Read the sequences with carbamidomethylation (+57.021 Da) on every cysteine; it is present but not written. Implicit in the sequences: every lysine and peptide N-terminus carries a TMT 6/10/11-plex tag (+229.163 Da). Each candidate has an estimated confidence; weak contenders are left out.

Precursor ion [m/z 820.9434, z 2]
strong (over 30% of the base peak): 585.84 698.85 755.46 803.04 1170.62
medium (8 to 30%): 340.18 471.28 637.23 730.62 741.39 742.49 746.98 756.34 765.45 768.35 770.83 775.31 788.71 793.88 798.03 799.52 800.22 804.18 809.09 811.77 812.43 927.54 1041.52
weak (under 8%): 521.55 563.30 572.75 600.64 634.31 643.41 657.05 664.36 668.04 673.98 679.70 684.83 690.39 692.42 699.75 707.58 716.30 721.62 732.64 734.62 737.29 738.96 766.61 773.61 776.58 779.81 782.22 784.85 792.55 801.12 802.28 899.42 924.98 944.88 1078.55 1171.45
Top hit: IHYVGQNEPELL (prob. 99%)
Calculated monoisotopic mass: 1639.8773 Da; Mass error: -3.1 ppm; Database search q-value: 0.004; Species: Rattus norvegicus; Specificity: one end was not made by the enzyme
Ions assigned:
ion	m/z
y4	471.28
y8	899.42
b3	643.41
b4	742.49
b5	799.52
b6	927.54
b7	1041.52
b8	1170.62
b8 2+	585.84
b10 2+	698.85
b11 2+	755.46
precursor-H2O 2+	811.77
b8 isotope	1171.45

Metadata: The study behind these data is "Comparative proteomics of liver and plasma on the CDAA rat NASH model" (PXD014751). The sample is from Rattus norvegicus. Recorded for this sample: strain: Han Wistar (RjHan:WI); time: 12 weeks on diet; diet: CDAA and CSAA animals mixed in one TMT plex. Protease used: trypsin. Acquisition: CID on Orbitrap Fusion Lumos. Fragment m/z values are accurate only to about 0.5.